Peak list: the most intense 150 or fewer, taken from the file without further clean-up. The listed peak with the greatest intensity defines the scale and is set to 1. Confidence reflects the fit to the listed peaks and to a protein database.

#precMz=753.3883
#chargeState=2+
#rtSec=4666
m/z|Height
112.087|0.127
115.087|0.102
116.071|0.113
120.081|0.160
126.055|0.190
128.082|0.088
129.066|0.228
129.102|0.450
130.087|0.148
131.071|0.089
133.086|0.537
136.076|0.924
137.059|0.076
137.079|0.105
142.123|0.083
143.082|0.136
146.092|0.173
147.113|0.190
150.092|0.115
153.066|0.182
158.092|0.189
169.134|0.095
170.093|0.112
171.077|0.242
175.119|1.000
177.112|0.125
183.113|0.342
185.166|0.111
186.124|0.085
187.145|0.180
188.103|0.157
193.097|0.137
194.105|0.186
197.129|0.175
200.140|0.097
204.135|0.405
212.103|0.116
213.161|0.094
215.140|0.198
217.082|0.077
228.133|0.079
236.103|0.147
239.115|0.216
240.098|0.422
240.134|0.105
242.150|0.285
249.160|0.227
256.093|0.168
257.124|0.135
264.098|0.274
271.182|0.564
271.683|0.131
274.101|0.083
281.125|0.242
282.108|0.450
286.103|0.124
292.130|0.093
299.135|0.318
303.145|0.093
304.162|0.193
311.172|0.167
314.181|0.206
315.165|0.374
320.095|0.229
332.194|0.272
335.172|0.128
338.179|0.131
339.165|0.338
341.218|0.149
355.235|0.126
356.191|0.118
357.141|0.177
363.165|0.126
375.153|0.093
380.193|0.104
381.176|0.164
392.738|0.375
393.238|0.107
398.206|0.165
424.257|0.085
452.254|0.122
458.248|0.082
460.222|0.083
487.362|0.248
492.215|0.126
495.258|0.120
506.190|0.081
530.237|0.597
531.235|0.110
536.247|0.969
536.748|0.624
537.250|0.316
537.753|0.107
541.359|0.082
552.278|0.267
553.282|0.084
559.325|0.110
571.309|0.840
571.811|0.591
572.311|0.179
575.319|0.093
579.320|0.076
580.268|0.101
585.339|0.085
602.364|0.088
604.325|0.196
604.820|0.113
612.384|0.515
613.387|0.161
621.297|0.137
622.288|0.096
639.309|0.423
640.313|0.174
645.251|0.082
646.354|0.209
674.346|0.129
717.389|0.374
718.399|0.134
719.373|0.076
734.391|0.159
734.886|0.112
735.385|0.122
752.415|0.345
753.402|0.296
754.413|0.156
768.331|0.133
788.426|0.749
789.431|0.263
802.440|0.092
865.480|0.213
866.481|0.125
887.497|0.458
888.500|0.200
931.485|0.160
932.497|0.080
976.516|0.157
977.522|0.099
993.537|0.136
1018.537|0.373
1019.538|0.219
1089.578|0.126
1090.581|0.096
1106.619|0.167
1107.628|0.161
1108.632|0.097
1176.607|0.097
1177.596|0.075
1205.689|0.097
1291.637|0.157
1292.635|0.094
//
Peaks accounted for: [(112.087, "imm R-NH3"), (158.092, "y(1)-NH3"), (175.119, "y(1)"), (187.145, "a(2)"), (197.129, "b(2)-H2O"), (215.140, "b(2)"), (575.319, "y(5)"), (646.354, "y(6)"), (717.389, "y(7)"), (788.426, "y(8)"), (789.431, "y(8) 13C"), (887.497, "y(9)"), (888.500, "y(9) 13C"), (1018.537, "y(10)"), (1019.538, "y(10) 13C"), (1089.578, "y(11)"), (1090.581, "y(11) 13C"), (1176.607, "y(12)"), (1291.637, "y(13)"), (1292.635, "y(13) 13C")]
Plausible peptides:
1. ITDSAMVAAATLADR: very high
Theoretical neutral mass: 1504.7555 Da; Matched intensity: 17%; Bonds covered: 10 of 14; Protein's organism: Mycolicibacterium smegmatis; Precursor neutral mass: 1504.762 Da; Peptide ends: one end was not made by the enzyme; Residues whose order the peaks leave open: I1-T2, T11-D14

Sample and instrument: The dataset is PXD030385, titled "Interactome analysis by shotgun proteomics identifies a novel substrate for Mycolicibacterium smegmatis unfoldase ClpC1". Organism(s): Mycolicibacterium smegmatis MC2 155. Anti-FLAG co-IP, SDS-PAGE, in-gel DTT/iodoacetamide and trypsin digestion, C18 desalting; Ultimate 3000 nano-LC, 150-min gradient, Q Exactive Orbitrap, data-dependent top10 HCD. Conditions of this sample: strain: MC2155; treatment: anti-FLAG co-immunoprecipitation. Cleavage enzyme: trypsin. Source instrument: Q Exactive.